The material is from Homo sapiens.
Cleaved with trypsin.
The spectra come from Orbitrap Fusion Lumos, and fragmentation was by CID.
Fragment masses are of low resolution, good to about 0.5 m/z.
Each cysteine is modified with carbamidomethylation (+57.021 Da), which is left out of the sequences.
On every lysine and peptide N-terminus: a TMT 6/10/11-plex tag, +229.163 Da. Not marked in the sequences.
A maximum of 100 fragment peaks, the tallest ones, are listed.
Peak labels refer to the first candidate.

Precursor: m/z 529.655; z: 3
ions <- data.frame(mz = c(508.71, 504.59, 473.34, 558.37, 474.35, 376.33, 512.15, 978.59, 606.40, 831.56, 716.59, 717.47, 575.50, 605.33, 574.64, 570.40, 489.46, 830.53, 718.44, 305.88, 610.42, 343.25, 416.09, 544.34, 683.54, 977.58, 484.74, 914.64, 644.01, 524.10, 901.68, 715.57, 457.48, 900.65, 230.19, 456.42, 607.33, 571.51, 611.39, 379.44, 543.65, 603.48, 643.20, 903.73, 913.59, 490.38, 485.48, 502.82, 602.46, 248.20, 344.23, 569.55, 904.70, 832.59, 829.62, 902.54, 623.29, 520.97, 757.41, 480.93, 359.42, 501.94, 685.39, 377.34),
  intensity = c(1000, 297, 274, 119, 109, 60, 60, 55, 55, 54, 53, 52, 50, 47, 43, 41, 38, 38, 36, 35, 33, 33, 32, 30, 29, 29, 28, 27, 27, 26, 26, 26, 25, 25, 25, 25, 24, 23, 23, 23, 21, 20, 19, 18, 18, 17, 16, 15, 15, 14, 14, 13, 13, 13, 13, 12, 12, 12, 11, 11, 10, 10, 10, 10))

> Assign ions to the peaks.
y_1 +K (376.33); y_2 +P (473.34); y_3 +H (610.42); y_4 +M(+15.99) (757.41); y_4++ (379.44); b_1 +I (343.25); b_2 +L (456.42); b_3 +N (570.40); b_5 +FL (830.53); b_6 +M(+15.99) (977.58); b_6++ (489.46); b_8++ +HP (606.40); y_1 isotope (377.34); y_2 isotope (474.35)

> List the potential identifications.
- ILNFLM(+15.99)HPK [0.99]